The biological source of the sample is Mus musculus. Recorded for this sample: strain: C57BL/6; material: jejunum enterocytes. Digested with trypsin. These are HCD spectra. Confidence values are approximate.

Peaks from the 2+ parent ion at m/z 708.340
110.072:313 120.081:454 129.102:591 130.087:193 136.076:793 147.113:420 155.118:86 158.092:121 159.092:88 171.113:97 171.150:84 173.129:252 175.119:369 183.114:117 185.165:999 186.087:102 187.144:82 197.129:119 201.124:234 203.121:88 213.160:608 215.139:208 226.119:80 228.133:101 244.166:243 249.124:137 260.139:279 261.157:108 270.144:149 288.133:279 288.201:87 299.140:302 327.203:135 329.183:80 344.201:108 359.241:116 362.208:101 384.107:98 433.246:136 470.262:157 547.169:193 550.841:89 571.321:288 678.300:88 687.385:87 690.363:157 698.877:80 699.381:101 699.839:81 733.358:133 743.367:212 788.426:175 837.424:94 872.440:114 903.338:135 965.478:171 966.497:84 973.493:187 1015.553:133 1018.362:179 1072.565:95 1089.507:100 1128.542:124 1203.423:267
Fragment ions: 175.119 [y1 +R] | 359.241 [y3 +LA] | 571.321 [y5 +PD] | 837.424 [y7 +EH] | 965.478 [y8 +Q] | 1128.542 [y9 +Y] | 288.133 [b2 +[Delta:H(2)C(2)]-NF] | 158.092 [y1-NH3] | 690.363 [y6-H2O] | 260.139 [a2] | 110.072 [H immonium] | 120.081 [F immonium] | 136.076 [Y immonium]
Peptide: [Delta:H(2)C(2)]-NFYQEHPDLAR
Assignment confidence: high, 85%
Alternative assignments: something else, very low, 15%
Share of listed intensity explained: 29%
Bond coverage: 6 of 10
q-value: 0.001
Observed mass: 1414.665 Da